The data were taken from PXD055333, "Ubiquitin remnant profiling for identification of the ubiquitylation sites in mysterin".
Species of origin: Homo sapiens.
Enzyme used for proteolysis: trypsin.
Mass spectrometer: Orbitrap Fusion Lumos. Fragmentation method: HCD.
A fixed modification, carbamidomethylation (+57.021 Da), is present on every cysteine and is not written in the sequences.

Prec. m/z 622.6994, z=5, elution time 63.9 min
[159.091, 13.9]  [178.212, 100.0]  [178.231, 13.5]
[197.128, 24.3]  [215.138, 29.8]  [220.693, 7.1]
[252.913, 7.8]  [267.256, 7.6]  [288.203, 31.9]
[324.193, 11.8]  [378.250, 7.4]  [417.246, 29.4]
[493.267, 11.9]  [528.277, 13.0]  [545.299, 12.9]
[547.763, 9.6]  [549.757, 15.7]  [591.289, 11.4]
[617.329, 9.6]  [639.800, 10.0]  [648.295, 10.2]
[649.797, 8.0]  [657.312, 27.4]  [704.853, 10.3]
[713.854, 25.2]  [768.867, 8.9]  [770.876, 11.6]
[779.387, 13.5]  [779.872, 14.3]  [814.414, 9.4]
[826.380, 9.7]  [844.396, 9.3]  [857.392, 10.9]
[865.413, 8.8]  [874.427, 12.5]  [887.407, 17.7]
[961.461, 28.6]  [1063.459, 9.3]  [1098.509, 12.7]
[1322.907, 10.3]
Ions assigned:
- 288.203: y(2)+
- 215.138: a(2)+
- 417.246: y(3)+
- 961.461: y(8)+
- 657.312: y(11)++
- 713.854: y(12)++
- 887.407: y(15)++
- 549.757: y(9)++
- 159.091: immonium W
- 528.277: y(4)-NH3+
- 545.299: y(4)+
- 1098.509: y(9)+
- 874.427: y(7)+
- 324.193: b(3)-H2O+
- 591.289: y(10)-H2O++
- 857.392: y(7)-NH3+
- 704.853: y(12)-H2O++
- 648.295: y(11)-H2O++
Peptide: EIVAQHTK[+114.0429]EWSEMINTHSAEEQEIR
Reliability: strong
Chemical formula: C131H205N39O47S
Matched intensity: 50%
Bonds covered: 9 of 24
Organism: Homo sapiens
Order not shown by the fragments: E1-W10, S11-M13, N15-T16, A19-E21, I24-R25